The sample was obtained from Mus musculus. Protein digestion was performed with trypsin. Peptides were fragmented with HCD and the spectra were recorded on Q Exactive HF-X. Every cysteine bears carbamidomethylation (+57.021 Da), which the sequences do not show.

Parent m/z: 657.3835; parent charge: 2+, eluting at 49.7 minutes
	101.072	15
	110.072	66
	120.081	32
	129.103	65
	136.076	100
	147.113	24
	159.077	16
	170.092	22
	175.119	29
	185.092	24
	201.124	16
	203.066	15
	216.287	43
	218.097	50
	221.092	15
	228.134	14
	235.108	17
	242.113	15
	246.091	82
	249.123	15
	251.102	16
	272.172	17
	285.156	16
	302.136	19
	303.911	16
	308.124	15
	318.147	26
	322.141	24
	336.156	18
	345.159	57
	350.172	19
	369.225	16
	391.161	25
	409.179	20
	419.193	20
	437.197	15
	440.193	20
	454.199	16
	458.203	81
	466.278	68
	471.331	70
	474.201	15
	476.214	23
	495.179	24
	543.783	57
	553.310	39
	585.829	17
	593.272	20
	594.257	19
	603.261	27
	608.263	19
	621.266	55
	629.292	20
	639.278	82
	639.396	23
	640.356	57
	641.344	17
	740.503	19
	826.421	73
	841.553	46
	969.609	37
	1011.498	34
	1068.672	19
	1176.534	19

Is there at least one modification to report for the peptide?
No, none.

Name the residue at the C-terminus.
Lysine [K].

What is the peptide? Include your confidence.
NMVQTAVVPVKK
Probability: 0.99

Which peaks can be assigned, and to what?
{"101.07": "Imm-Q", "129.10": "y1-H2O", "147.11": "y1", "218.10": "a2", "246.09": "b2", "345.16": "b3", "471.33": "y4", "740.50": "y7", "826.42": "b8-NH3", "841.55": "y8", "969.61": "y9", "1068.67": "y10"}
Likely also present: SDVGQWSSPPPR, 2+, precursor 656.82. Ions: y1 175.12, b2 203.07, y2 272.17, b3 302.14, y3 369.23, y4 466.28, y5 553.31, y9 1011.50